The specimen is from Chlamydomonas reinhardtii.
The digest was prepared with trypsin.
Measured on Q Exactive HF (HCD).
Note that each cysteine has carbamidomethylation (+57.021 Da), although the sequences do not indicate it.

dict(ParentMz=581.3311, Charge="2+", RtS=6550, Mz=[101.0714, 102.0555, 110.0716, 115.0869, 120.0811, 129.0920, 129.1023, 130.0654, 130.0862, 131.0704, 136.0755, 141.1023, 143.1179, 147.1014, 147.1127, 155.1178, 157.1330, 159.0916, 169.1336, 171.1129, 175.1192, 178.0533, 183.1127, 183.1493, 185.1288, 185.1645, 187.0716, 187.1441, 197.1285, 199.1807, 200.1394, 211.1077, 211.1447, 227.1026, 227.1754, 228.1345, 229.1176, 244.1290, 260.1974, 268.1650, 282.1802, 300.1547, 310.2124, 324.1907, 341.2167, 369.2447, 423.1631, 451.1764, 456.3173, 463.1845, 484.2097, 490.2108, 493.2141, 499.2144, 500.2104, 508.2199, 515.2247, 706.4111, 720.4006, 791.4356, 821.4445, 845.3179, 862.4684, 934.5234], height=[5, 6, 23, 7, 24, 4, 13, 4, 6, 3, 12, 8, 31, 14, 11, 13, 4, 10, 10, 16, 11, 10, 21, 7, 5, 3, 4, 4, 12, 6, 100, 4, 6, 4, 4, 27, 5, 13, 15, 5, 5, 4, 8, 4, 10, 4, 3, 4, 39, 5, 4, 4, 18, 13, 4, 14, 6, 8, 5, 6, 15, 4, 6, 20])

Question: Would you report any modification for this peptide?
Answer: None to report.

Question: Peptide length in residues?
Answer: Number of residues: 10.

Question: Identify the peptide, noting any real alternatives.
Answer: NLLDSYPVLK, probability 0.99

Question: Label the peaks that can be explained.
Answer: y1-18 129.1023; y1-17 130.0862; immonium Y 136.0755; y1 147.1127; a2 200.1394; b2-17 211.1077; b2 228.1345; y2 260.1974; internal PVL 310.2124; b3-17 324.1907; b3 341.2167; y4 456.3173; internal DSYP 463.1845; y6 706.4111; y7 821.4445; y8 934.5234

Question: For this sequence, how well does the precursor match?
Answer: With a calculated m/z of 581.3293, the error comes to +3.0 ppm.

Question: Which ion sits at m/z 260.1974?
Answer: Assignment for m/z 260.1974: y2, i.e. the last 2 residues (LK), charge 1+.

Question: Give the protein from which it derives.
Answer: Uncharacterized protein (CHLRE_16g688550v5, A8JBA7), residues 178 to 187.